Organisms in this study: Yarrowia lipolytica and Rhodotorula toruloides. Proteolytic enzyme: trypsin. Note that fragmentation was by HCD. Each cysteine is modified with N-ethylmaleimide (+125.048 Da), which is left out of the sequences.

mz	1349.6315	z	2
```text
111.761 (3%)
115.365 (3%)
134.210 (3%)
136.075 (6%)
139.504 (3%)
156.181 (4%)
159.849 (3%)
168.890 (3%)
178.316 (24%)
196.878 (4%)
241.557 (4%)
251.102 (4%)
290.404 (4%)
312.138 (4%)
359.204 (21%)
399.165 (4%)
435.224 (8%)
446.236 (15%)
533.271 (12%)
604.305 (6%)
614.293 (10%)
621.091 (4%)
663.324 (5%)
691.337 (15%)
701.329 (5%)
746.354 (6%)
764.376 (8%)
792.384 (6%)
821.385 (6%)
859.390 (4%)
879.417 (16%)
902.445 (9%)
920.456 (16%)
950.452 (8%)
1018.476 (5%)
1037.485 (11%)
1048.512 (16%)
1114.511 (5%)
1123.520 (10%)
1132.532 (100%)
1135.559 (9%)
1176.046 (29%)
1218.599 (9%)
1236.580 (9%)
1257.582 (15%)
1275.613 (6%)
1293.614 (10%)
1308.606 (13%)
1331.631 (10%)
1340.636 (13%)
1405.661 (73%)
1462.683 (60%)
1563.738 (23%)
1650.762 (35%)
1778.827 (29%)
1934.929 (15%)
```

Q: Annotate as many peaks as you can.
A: {"y3": 359.204, "y4": 446.236, "y5": 533.271, "y6": 604.305, "y7": 691.337, "y8": 792.384, "y9": 879.417, "y10": 950.452, "y11": 1037.485, "y14": 1308.606, "y15": 1405.661, "y16": 1462.683, "y17": 1563.738, "y18": 1650.762, "y19": 1778.827, "y21": 1934.929, "y22++": 1018.476, "y24++": 1132.532, "y25++": 1176.046, "y26++": 1257.582, "b4": 435.224, "b6": 663.324, "b7": 764.376, "b8": 821.385, "b9": 920.456, "b10": 1048.512, "b11": 1135.559, "b12": 1236.580, "b13": 1293.614, "y24-H2O++": 1123.520, "b7-H2O": 746.354, "b9-H2O": 902.445, "b12-H2O": 1218.599, "b13-H2O": 1275.613, "precursor-H2O++": 1340.636, "int(YS)": 251.102, "Imm-Y": 136.075}

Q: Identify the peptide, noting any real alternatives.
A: ALYSPMTGVQSTGPPSSSASTSASSPSR [99%]

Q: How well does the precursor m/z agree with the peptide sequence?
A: Calculation gives m/z 1349.6349, hence an error of -2.5 ppm.